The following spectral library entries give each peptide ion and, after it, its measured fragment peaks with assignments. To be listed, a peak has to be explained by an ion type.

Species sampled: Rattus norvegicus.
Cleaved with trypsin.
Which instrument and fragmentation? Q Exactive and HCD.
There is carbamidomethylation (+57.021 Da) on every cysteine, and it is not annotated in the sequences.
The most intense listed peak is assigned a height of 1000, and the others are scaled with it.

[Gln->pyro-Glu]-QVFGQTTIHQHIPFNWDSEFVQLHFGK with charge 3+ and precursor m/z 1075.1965
204.135   121 (y2) | 217.134   186 (int PF-28)
245.128   146 (int PF) | 333.155   245 (int FGQ)
351.202   355 (y3) | 358.175   172 (b3)
359.171   383 (int PFN) | 379.208   112 (int IHQ)
415.197   114 (b4) | 488.262   463 (y4)
516.267   150 (int IHQH) | 543.255   121 (b5)
601.346   208 (y5) | 630.809   449 (b11^2+)
644.305   137 (b6) | 660.276   201 (int PFNWD)
687.351   131 (b12^2+) | 727.339   145 (b7-18)
729.407   225 (y6) | 828.472   169 (y7)
840.425   114 (b8-18) | 925.946   399 (y15^2+)
975.540   253 (y8) | 995.492   185 (b9)
1104.578   134 (y9) | 1123.548   326 (b10)
1191.613   455 (y10) | 1232.612   146 (a11)
1260.611   798 (b11) | 1306.642   420 (y11)
1345.700   202 (a12) | 1373.695   1000 (b12)
1492.721   267 (y12) | 1606.759   205 (y13)
1850.894   574 (y15)
Chance of being right: 99%

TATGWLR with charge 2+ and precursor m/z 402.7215
145.097   455 (a2) | 158.092   168 (y1-17)
159.077   101 (int TG) | 159.092   111 (W immonium)
173.092   159 (b2) | 175.119   1000 (y1)
271.179   62 (y2-17) | 288.203   733 (y2)
474.277   80 (y3) | 531.303   133 (y4)
632.352   364 (y5) | 703.387   86 (y6)
Chance of being right: 99%

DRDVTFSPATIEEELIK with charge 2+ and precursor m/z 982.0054
147.113   703 (y1) | 243.135   237 (int IE)
259.092   282 (int EE) | 260.197   653 (y2)
373.280   275 (y3) | 387.164   177 (b3)
388.136   161 (int EEE) | 486.232   166 (b4)
501.220   174 (int IEEE) | 502.323   291 (y4)
593.300   303 (b11-18^2+) | 631.374   195 (y5)
666.825   271 (b12^2+) | 731.349   261 (b13^2+)
734.345   440 (b6) | 760.405   167 (y6)
795.868   270 (b14^2+) | 821.378   845 (b7)
924.492   398 (y16^2+) | 972.994   198 (parent-18^2+)
973.497   342 (parent-17^2+) | 989.468   329 (b9)
1072.499   189 (b10-18) | 1090.510   506 (b10)
1142.626   256 (y10) | 1203.598   564 (b11)
1332.640   480 (b12) | 1461.682   402 (b13)
1562.725   164 (a14) | 1590.728   1000 (b14)
1675.814   194 (a15) | 1703.818   754 (b15)
1788.901   173 (a16) | 1816.902   384 (b16)
Chance of being right: 99%

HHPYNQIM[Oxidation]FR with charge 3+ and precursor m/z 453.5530
158.093   257 (y1-17) | 175.119   881 (y1)
275.125   1000 (b2) | 322.187   239 (y2)
405.225   447 (y3-64) | 469.221   404 (y3)
518.312   486 (y4-64) | 582.307   181 (y4)
Chance of being right: 99%

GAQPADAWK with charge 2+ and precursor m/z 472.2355
147.113   505 (y1) | 159.092   128 (W immonium)
257.126   123 (b3) | 284.124   238 (int PAD)
333.191   294 (y2) | 404.227   198 (y3)
519.256   127 (y4) | 541.239   102 (int PADAW)
590.296   173 (y5) | 687.348   1000 (y6)
Chance of being right: 99%